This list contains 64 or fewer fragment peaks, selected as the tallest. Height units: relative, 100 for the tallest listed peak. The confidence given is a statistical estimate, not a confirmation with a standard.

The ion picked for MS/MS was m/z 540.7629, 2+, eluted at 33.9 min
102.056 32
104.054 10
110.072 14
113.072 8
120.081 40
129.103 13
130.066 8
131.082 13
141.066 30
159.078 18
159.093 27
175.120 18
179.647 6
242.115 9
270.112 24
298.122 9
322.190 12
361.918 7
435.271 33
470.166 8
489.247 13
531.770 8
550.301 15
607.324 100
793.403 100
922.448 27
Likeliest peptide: GTEWGDLFR
Match confidence: 99%
Matched intensity: 81%
Backbone bonds with an ion: 7 of 8
From protein: DNA methylase (C3Y92_05970, A0A4V0YQM4)
Location: 385-393
Precursor neutral mass: 1079.511 Da
Residues the ladder does not order: G1-T2
Fragment assignments:
102.056 32 imm. E
104.054 10 unknown
110.072 14 unknown
113.072 8 unknown
120.081 40 imm. F
129.103 13 unknown
130.066 8 unknown
131.082 13 a2
141.066 30 b2-H2O
159.078 18 b2
159.093 27 imm. W
175.120 18 y1
179.647 6 unknown
242.115 9 unknown
270.112 24 b3-H2O
298.122 9 unknown
322.190 12 y2
361.918 7 unknown
435.271 33 y3
470.166 8 unknown
489.247 13 unknown
531.770 8 unknown
550.301 15 y4
607.324 100 y5
793.403 100 y6
922.448 27 y7

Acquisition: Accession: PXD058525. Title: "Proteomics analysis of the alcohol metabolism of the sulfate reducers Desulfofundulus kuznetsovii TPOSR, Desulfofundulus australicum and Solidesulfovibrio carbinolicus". The sample was digested using trypsin. The instrument was Orbitrap Exploris 480, and the fragmentation method was HCD.